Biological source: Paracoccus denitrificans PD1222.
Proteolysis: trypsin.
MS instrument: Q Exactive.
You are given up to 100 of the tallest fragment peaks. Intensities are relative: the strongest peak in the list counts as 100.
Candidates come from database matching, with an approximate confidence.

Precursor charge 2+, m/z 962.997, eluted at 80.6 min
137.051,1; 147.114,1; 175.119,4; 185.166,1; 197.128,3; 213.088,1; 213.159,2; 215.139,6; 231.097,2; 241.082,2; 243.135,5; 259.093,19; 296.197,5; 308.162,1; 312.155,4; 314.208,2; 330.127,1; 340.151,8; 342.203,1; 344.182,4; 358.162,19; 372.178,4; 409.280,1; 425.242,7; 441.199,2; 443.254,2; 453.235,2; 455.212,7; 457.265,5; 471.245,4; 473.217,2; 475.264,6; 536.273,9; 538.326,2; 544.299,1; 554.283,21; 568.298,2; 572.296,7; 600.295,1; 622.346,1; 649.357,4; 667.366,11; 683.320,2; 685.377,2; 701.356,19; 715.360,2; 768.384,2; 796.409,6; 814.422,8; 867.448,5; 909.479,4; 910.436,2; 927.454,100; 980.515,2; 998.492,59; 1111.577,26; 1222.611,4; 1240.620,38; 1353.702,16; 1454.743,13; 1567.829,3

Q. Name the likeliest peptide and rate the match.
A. EEVLTIEIAPEPETGAAR
Match probability: 99%

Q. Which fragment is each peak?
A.
175.119: y1
475.264: y5
701.356: y7
927.454: y9
998.492: y10
1111.577: y11
1240.620: y12
1353.702: y13
1454.743: y14
1567.829: y15
259.093: b2
358.162: b3
471.245: b4
572.296: b5
685.377: b6
814.422: b7
910.436: y9-NH3
1222.611: y12-H2O
241.082: b2-H2O
340.151: b3-H2O
453.235: b4-H2O
554.283: b5-H2O
667.366: b6-H2O
796.409: b7-H2O
231.097: a2
443.254: a4
544.299: a5
185.166: internal VL-CO
197.128: internal LT-H2O
213.159: internal VL
215.139: internal LT
243.135: internal IE
296.197: internal VLT-H2O
314.208: internal VLT
342.203: internal EVL
344.182: internal TIE
457.265: internal LTIE

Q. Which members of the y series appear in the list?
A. y1, y5, y7, y9, y10, y11, y12, y13, y14 and y15.

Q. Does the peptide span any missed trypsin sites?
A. Count: 0.

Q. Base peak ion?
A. The peak at m/z 927.454 is y9: the last 9 residues (PEPETGAAR), charge 1+.

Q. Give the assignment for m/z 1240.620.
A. That's y12 at m/z 1240.620, in other words the last 12 residues (EIAPEPETGAAR), charge 1+.